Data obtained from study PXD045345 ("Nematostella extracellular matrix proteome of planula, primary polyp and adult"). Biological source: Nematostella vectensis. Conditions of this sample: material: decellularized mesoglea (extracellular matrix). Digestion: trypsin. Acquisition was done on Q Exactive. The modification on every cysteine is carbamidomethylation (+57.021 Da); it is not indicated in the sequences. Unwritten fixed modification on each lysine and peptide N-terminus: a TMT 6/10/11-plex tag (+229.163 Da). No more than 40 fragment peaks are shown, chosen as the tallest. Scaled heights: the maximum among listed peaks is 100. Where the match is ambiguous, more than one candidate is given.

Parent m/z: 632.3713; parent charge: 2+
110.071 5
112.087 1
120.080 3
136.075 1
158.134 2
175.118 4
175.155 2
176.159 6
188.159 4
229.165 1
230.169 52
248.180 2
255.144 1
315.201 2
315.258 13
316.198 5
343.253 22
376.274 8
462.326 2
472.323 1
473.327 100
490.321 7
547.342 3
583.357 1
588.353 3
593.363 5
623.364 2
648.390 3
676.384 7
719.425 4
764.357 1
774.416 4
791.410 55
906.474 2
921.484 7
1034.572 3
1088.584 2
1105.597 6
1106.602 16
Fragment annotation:
  473.327 y2
  791.410 b5
  230.169 cleaved tag
  343.253 b1
  315.258 a1
  376.274 y1
  490.321 b2
  921.484 y6
  676.384 b4
  774.416 y5
  648.390 a4
  120.080 immonium F
  547.342 b3
  588.353 y3
  462.326 a2
  623.364 precursor-H2O++
Match: LFGEDPK
Confidence in the match: secure
Runners-up: nothing close
Molecular formula: C53[13C]8H96N10[15N]2O16
Backbone bonds with an ion: 6 of 6
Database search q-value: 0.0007
Source protein: Uncharacterized protein (NEMVEDRAFT_v1g247373, A7STU3)
Organism: Nematostella vectensis